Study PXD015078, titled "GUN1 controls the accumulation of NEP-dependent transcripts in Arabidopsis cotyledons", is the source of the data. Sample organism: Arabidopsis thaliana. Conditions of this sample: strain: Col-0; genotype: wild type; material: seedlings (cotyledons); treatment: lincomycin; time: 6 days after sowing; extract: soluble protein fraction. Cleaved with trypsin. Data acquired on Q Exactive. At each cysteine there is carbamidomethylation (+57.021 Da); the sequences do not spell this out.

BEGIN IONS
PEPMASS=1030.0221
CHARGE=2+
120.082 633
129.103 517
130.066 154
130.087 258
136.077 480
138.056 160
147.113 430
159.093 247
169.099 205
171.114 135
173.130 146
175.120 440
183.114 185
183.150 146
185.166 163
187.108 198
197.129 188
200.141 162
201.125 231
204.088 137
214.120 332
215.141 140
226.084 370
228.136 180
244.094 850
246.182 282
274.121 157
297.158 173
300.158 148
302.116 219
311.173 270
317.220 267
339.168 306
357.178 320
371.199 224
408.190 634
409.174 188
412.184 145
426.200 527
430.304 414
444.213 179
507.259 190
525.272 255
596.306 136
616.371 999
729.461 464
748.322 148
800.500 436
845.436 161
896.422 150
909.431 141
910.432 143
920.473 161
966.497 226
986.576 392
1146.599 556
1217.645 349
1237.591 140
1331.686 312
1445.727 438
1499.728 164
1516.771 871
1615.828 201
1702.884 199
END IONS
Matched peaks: y1 147.11; y2 246.18; y3 317.22; y4 430.30; y6 616.37; y7 729.46; y8 800.50; y9 986.58; y10 1146.60; y11 1217.65; y12 1331.69; y13 1445.73; y14 1516.77; y15 1615.83; y16 1702.88; b2 244.09; b3 357.18; b4 444.21; y1-H2O 129.10; y1-NH3 130.09; y14-NH3 1499.73; b2-H2O 226.08; b3-H2O 339.17; b4-H2O 426.20; b5-H2O 525.27; b6-H2O 596.31; b9-NH3 896.42; SV-H2O internal 169.10; VA internal 171.11; LS-CO internal 173.13; LS-H2O internal 183.11; SV internal 187.11; NL-CO internal 200.14; LS internal 201.13; NL internal 228.14; IGE internal 300.16; W immonium 159.09
Match: ENLSVANNACWAIGELAVK
Probability: 0.99
PTMs: only the fixed ones; Monoisotopic mass: 2058.0204 Da; Mass error: +4.5 ppm; Share of listed intensity explained: 66%; Bonds covered: 16 of 18; Order not fixed by the main ion series: E1-N2, G14-E15